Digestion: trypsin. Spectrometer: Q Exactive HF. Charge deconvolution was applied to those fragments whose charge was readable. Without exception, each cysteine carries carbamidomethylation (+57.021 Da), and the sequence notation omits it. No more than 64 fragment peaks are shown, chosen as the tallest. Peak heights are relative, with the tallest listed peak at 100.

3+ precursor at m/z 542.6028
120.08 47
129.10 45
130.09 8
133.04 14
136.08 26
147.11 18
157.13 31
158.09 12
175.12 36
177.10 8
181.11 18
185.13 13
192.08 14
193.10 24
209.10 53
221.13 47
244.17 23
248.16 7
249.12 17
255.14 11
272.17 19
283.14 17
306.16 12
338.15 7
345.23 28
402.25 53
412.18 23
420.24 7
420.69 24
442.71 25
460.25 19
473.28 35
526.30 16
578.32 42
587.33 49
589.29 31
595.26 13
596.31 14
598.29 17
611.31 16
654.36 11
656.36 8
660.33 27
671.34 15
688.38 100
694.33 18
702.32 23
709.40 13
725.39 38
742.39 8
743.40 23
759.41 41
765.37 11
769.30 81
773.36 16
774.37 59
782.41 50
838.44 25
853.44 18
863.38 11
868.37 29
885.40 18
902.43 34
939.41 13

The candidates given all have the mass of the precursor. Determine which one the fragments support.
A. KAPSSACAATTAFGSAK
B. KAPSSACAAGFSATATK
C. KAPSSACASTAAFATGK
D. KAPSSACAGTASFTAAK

B - KAPSSACAAGFSATATK. Compare the matched b and y ions: 5 for A, 8 for B, 4 for C and 4 for D.

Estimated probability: 99%
Matched peaks: 120.08 (imm. F), 129.10 (y_1-18), 130.09 (y_1-17), 133.04 (imm. C(cam)), 147.11 (y_1), 248.16 (y_2), 420.24 (y_4), 578.32 (y_6), 725.39 (y_7), 773.36 (b_8), 782.41 (y_8), 853.44 (y_9)